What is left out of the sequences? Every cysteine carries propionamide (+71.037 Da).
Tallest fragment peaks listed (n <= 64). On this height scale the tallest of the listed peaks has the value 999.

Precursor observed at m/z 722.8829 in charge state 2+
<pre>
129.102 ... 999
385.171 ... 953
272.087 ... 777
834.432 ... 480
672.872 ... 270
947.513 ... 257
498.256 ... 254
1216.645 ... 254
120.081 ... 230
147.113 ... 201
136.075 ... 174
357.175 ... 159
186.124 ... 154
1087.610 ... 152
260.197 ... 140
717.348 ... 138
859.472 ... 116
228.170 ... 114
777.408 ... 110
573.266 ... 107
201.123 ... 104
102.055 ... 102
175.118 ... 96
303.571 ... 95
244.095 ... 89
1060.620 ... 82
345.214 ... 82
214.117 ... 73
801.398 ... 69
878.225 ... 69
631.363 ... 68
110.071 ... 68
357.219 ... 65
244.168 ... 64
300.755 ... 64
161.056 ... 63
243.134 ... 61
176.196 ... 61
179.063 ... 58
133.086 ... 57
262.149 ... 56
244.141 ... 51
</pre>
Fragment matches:
147.113	y1
244.168	y2
345.214	y3
777.408	y7
834.432	y8
947.513	y9
1060.620	y10
272.087	b2
385.171	b3
498.256	b4
129.102	y1-H2O
244.095	a2
357.175	a3
136.075	immonium Y
Call: [Formyl]-DQLLLGPTYATPK, probability 0.85
Chemical formula: C66H105N15O21
Monoisotopic mass: 1443.7609 Da
Share of listed intensity explained: 61%
Backbone bonds with an ion: 8 of 12
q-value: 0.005
Taxon: Bos taurus
Precursor neutral mass: 1443.751 Da
Order taken from the database: D1-Q2, P7-A10

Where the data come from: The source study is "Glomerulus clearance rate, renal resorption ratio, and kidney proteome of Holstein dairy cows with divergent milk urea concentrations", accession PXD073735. Source species: Bos taurus. Experimental condition: strain: German Holstein; material: kidney cortex and medulla; medium: total mixed ration, 15% crude protein. The enzyme used for digestion was trypsin. MS instrument: Q Exactive HF.